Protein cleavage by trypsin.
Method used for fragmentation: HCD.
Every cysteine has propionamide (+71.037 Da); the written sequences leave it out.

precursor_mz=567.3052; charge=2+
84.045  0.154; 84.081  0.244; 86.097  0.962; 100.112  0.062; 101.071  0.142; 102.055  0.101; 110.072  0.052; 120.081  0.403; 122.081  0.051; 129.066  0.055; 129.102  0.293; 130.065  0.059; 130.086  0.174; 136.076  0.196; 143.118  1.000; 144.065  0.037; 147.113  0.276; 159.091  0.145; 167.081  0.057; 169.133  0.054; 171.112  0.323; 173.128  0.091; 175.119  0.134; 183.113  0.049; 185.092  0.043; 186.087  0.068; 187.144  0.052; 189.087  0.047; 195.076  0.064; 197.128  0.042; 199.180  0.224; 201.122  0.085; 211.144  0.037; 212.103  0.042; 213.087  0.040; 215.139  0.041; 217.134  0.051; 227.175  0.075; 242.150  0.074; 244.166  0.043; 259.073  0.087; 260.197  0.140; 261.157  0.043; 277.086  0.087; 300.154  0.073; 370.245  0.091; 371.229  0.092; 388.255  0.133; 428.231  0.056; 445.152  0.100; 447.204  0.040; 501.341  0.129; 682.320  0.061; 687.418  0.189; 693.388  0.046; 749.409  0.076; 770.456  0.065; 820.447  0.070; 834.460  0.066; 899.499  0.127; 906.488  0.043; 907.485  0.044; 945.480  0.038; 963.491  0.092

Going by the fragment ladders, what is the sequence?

At charge 2+, a precursor m/z of 567.3052 gives a neutral mass of 1132.596 Da.

The y ladder begins at 19.018 (water plus a proton) and is read from the C-terminus:
y1 147.113: +128.095 = K
y2 260.197: +113.084 = L/I
y3 388.255: +128.058 = Q
y4 501.341: +113.086 = L/I
y5 687.418: +186.077 = W
y6 834.460: +147.042 = M(+15.99)
y7 963.491: +129.031 = E
What is left from the last y ion to MH+: 170.11 = a gap that may be A + V, or G + L/I (this step gives no order)

We read the b series from the N-terminus, starting from a proton (1.007):
b2 171.112: +170.105 = a gap that may be A + V, or G + L/I (this step gives no order)
b3 300.154: +129.042 = E

So far the sequence reads (170.105 Da)EM[Oxidation]WLQLK, with masses in place of the unread parts. L stands for leucine or isoleucine, which have the same mass.

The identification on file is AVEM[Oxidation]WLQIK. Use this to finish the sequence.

AV accounts for the 170.105 gap (calc. 170.106).
Total: 1132.595 Da calculated, 1132.596 Da from the precursor.

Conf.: 99%
Labelled peaks:
143.118: a2
86.097: imm L/I
171.112: b2
129.102: y1-H2O
147.113: y1
84.081: imm K-NH3
687.418: y5
130.086: y1-NH3
84.045: imm E-H2O
159.091: imm W
101.071: imm Q
260.197: y2
388.255: y3
501.341: y4
899.499: y7-CH4SO
102.055: imm E
371.229: y3-NH3
963.491: y7
370.245: y3-H2O
277.086: int. EM[Oxidation]
259.073: int. EM[Oxidation]-H2O
242.150: int. LQ
300.154: b3
834.460: y6
770.456: y6-CH4SO
428.231: int. WLQ
447.204: int. M[Oxidation]WL
945.480: y7-H2O